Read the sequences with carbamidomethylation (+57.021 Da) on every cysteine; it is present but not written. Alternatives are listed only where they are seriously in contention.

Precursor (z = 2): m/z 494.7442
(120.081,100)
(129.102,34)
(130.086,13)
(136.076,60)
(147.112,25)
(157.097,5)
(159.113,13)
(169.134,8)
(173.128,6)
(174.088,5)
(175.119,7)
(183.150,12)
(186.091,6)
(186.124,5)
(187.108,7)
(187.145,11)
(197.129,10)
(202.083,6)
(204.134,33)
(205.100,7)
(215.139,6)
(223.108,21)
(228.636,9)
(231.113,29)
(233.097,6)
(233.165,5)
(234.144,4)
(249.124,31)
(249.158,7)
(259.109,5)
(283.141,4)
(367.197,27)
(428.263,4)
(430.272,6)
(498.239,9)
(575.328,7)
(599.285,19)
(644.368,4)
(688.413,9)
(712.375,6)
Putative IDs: {"EFLTMYGK": "very strong"}
Modified residues: none | Elemental formula: C46H69N9O13S | Calculated mass: 987.4736 Da | Precursor error: +0.3 ppm | Intensity explained: 70% | Residues whose order the peaks leave open: E1-F2
Peak assignments:
m/z 120.081: imm. F
m/z 129.102: y1-H2O
m/z 130.086: y1-NH3
m/z 136.076: imm. Y
m/z 147.112: y1
m/z 186.124: y2-H2O
m/z 187.108: y2-NH3
m/z 187.145: internal LT-CO
m/z 197.129: internal LT-H2O
m/z 204.134: y2
m/z 205.100: internal TM-CO
m/z 215.139: internal LT
m/z 233.097: internal TM
m/z 249.124: a2
m/z 259.109: b2-H2O
m/z 367.197: y3
m/z 498.239: y4
m/z 599.285: y5
m/z 712.375: y6

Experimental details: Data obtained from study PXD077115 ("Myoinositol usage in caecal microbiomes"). Source organism: Gallus gallus. Proteolysis was carried out with trypsin. Setup: Q Exactive HF, HCD.